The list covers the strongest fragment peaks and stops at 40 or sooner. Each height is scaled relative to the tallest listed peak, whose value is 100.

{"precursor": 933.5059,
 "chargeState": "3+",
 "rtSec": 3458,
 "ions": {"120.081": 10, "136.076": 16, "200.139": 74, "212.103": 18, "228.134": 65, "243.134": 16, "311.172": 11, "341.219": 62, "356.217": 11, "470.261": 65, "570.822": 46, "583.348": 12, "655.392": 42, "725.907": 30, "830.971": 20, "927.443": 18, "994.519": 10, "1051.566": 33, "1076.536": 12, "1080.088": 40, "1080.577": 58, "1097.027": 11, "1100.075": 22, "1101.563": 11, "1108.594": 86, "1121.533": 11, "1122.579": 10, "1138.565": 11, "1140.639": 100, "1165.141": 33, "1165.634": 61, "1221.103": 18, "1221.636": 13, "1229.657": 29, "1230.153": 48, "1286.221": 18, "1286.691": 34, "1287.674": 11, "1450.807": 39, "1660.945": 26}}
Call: NLLEIGGPENTPLPNVPSTSLPSRPAK
Confidence: highly likely
PTMs: none; Chemical formula: C123H204N34O40; Theoretical neutral mass: 2797.4974 Da; Precursor error: -0.5 ppm; Bond coverage: 10 of 26; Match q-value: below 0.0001
Identified fragments: {"a2": 200.139, "PN internal": 212.103, "b2": 228.134, "LE internal": 243.134, "PNV internal": 311.172, "b3": 341.219, "LLE internal": 356.217, "b4": 470.261, "y11²⁺": 570.822, "b5": 583.348, "y6": 655.392, "y14²⁺": 725.907, "y16²⁺": 830.971, "y19-NH3²⁺": 994.519, "y20²⁺": 1051.566, "y21²⁺": 1080.088, "y22-NH3²⁺": 1100.075, "y22²⁺": 1108.594, "b11-NH3": 1121.533, "b11": 1138.565, "y11": 1140.639, "y23²⁺": 1165.141, "y23²⁺ M+1": 1165.634, "y24²⁺": 1229.657, "y24²⁺ M+1": 1230.153, "y14": 1450.807, "y16": 1660.945}

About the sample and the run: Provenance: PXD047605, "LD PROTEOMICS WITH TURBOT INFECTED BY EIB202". Source organism: Scophthalmus maximus. Digestion was done with trypsin. Instrument: Q Exactive HF, HCD.